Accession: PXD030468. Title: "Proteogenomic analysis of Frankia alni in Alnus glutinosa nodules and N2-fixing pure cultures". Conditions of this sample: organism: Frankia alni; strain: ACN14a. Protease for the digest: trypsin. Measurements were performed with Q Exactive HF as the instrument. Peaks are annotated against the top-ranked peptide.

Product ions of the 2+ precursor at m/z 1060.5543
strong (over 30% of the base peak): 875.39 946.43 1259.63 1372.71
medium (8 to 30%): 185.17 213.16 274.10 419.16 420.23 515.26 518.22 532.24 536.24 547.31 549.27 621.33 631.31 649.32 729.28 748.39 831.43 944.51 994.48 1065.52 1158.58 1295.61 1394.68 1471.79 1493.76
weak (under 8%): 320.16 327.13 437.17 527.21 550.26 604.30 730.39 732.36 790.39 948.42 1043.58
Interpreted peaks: 420.23 y4, 549.27 y5 +E, 875.39 y8 +PND, 946.43 y9 +A, 1158.58 y11 +VL, 1259.63 y12 +T, 1372.71 y13 +L, 1471.79 y14 +V, 213.16 b2 +LV, 649.32 b6, 748.39 b7 +V, 631.31 b6-18, 944.51 b9-18, 1043.58 b10-18, 185.17 a2, 621.33 a6, 274.10 int SEG, 320.16 int GYV, 327.13 int PND, 437.17 int SEGY, 527.21 int PNDEA
Sequence: LVSEGYVLTVLAPNDEAMAK
Assignment confidence: 0.90
Elemental formula: C94H154N22O31S
Error: +3.3 ppm
Precursor neutral mass: 2119.094 Da
Residues whose order the peaks leave open: L1-V2, S3-Y6, V10-L11, P13-D15, A17-K20